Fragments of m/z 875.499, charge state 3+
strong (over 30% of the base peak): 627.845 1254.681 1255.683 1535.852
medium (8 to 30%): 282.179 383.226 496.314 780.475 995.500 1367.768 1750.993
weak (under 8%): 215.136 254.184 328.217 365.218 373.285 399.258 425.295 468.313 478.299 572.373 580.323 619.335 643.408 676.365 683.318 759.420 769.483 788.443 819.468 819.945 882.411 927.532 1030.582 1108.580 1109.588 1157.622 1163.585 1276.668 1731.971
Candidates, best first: {"AYVNVRATLTPALPETFHAAQLLK": "90%"}
Modifications: none
Ion assignments: 1535.852 [y14], 1255.683 [y11 13C], 1254.681 [y11], 627.845 [y11²⁺], 383.226 [internal LTPA], 1367.768 [y12], 282.179 [internal PAL], 780.475 [y7], 643.408 [y6], 572.373 [y5], 1731.971 [y16-H2O], 927.532 [y8], 759.420 [y14-H2O²⁺], 1157.622 [y10], 619.335 [y11-NH3²⁺], 1030.582 [y19-H2O²⁺], 373.285 [y3], 215.136 [internal TL]

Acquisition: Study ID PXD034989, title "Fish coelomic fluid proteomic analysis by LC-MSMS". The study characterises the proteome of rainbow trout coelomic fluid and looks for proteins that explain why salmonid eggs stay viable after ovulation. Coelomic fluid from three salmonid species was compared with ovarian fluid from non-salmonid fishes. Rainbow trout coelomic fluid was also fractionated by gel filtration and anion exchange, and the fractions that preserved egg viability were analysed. Digestion was done with trypsin. The mass spectrometer used for acquisition was timsTOF Pro.